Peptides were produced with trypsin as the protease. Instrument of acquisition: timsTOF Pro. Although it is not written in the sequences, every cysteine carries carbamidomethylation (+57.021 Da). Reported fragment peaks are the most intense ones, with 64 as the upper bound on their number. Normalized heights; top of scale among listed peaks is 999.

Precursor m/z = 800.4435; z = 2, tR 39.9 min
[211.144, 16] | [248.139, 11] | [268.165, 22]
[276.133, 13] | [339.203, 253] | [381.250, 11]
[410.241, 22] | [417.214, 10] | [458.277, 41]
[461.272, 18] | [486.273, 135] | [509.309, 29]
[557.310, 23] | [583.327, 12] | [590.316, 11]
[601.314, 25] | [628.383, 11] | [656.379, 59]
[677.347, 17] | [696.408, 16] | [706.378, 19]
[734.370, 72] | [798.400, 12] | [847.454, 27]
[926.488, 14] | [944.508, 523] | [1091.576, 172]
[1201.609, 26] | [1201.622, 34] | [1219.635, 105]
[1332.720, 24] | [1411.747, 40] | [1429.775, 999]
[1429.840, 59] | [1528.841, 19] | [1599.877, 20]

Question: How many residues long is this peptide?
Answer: Residues: 15.

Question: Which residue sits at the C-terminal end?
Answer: Residue: lysine (K).

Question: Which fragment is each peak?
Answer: 461.272 y4; 590.316 y5; 677.347 y6; 734.370 y7; 847.454 y8; 944.508 y9; 1091.576 y10; 1219.635 y11; 1332.720 y12; 1429.775 y13; 1528.841 y14; 268.165 b3; 381.250 b4; 509.309 b5; 656.379 b6; 926.488 y9-H2O; 1201.622 y11-H2O; 601.314 y11-H2O++; 706.378 y13-H2O++; 628.383 a6; 1599.877 parent; 211.144 internal PI; 248.139 internal QF-CO; 276.133 internal QF; 339.203 internal PIQ; 486.273 internal PIQF; 583.327 internal PIQFP; 696.408 internal PIQFPI

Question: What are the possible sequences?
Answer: AVPIQFPIGSESNLK, firm

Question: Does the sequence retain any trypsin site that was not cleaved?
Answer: It has none.

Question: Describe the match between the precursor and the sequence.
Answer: m/z calculated: 800.4407. Resulting error: +3.5 ppm.